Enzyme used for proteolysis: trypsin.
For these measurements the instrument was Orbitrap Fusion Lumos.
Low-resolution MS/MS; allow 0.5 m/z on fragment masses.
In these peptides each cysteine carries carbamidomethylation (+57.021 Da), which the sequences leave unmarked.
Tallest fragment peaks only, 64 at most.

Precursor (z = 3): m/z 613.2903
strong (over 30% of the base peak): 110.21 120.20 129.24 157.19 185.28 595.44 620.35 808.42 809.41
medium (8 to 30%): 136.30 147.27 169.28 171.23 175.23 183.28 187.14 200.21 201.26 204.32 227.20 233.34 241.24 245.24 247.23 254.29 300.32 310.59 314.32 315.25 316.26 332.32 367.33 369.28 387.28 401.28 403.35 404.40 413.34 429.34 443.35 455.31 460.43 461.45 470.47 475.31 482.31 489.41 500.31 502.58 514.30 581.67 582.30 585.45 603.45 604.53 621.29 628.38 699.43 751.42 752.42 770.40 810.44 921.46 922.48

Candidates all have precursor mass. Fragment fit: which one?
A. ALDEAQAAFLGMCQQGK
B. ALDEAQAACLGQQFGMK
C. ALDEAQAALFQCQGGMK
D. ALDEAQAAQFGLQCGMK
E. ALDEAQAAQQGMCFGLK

Choice A (ALDEAQAAFLGMCQQGK). Counting the matched b and y ions gives 18 for A, 11 for B, 10 for C, 9 for D and 9 for E.

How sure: secure
Ions assigned:
147.27  y_1 +K
204.32  y_2 +G
332.32  y_3 +Q
460.43  y_4 +Q
620.35  y_5 +C
751.42  y_6 +M
808.42  y_7 +G
921.46  y_8 +L
185.28  b_2 +AL
300.32  b_3 +D
429.34  b_4 +E
500.31  b_5 +A
628.38  b_6 +Q
699.43  b_7 +A
770.40  b_8 +A
129.24  y_1-H2O
187.14  y_2-NH3
443.35  y_4-NH3
482.31  b_5-H2O
157.19  a_2
401.28  a_4
120.20  F immonium
621.29  y_5 isotope
809.41  y_7 isotope
922.48  y_8 isotope